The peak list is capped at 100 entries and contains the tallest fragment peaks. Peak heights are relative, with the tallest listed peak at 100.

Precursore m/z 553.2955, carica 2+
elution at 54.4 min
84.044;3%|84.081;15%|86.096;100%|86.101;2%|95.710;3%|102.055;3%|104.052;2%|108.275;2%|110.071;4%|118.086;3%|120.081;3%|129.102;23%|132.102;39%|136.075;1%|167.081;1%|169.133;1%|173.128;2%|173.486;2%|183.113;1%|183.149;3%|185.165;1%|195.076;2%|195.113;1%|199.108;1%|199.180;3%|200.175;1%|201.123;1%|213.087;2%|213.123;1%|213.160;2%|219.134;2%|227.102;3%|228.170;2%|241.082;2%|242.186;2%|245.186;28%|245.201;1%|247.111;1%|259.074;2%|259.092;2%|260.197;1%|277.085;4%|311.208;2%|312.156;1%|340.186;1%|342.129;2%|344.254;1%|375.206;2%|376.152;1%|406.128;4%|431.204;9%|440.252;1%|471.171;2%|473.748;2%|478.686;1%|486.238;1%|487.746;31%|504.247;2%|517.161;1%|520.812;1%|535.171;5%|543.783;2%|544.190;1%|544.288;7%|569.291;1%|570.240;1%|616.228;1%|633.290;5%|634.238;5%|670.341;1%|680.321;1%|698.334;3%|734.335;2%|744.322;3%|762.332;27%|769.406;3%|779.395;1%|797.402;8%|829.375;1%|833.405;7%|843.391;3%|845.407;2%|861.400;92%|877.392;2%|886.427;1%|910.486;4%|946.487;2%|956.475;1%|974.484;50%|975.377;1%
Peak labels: {"immonium L/I": 86.10, "b7": 861.40, "b8": 974.48, "y1": 132.10, "b8^2": 487.75, "y2": 245.19, "b6": 762.33, "immonium K-17": 84.08, "b7^2": 431.20, "b7-64": 797.40, "prec-18^2": 544.29, "a7": 833.41, "int(M[Oxidation]EEE)": 535.17, "b5": 633.29, "int(M[Oxidation]EE)": 406.13, "int(M[Oxidation]E)": 277.09, "b8-64": 910.49, "b6-64": 698.33, "b7-18": 843.39, "immonium E-18": 84.04, "b6-18": 744.32, "immonium E": 102.06, "int(M[Oxidation]E-18)": 259.07, "b3-64": 311.21, "a8": 946.49, "b2": 228.17, "int(EE)": 259.09, "immonium M": 104.05, "int(EE-18)": 241.08, "b3": 375.21, "b4": 504.25, "a6": 734.34, "int(VL)": 213.16, "int(VL-28)": 185.17, "b8-18": 956.48, "b4-64": 440.25, "a2": 200.18, "int(VM[Oxidation]E)": 376.15, "y3": 344.25, "b4-18": 486.24, "b5-64": 569.29, "int(VM[Oxidation])": 247.11}
Match: KVM[Oxidation]EEEVLI, 0.99
Calculated mass: 1104.5737 Da | Bond coverage: 7 of 8 | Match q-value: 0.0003 | From protein: ATR-interacting protein (ATRIP, Q8WXE1) | Organism: Homo sapiens

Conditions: Organism(s): Homo sapiens. The sample: run type: fraction series; strain: SK-N-MC expressing HLA-A*02:01; material: cells; health: Ewing sarcoma; treatment: interferon gamma; dose: 100 IU/mL; time: 24 h; extract: HLA class I peptides (bb7.2 immunoprecipitation); fraction: 2. The workflow contained no protease digestion step. MS instrument: Orbitrap Fusion | fragmentation: HCD.